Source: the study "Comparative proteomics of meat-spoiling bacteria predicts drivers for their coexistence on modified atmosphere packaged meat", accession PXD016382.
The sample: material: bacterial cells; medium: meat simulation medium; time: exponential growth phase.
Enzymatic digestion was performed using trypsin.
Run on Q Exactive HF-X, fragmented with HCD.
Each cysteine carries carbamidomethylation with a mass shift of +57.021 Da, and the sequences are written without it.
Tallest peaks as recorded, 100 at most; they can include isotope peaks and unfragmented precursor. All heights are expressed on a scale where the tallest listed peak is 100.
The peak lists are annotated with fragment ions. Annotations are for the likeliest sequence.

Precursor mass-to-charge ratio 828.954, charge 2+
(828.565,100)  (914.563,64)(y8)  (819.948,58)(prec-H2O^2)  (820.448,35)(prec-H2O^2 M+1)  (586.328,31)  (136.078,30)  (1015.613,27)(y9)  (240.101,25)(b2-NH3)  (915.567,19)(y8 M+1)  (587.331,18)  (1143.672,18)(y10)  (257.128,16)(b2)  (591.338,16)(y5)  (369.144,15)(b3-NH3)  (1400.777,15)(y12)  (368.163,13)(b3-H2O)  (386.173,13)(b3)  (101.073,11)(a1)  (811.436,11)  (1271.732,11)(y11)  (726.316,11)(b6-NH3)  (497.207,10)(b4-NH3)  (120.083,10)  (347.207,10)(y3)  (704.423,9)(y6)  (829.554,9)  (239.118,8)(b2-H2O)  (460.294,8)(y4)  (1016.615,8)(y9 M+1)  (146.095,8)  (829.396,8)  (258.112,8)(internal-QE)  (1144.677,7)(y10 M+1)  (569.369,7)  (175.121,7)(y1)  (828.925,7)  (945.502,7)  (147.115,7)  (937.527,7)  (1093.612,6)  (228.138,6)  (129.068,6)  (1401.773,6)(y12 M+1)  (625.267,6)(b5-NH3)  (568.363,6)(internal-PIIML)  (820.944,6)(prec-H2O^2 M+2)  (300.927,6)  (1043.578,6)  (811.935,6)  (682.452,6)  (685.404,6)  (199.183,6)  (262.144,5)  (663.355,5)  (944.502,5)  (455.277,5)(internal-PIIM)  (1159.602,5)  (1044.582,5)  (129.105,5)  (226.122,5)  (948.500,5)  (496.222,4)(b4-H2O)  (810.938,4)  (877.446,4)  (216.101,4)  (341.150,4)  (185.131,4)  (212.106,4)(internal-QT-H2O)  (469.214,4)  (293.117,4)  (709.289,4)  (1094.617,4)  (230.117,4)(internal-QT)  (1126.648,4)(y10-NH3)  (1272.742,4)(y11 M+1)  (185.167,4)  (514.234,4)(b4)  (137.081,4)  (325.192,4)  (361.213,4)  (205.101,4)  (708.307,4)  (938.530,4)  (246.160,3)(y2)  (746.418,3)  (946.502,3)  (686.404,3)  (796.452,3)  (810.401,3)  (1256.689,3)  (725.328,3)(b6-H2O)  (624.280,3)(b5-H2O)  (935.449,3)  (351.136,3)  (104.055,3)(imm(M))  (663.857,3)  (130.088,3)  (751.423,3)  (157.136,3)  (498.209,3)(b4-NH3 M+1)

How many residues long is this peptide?
14 residues.

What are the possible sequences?
  QQEQQTPIIMLTAR, very high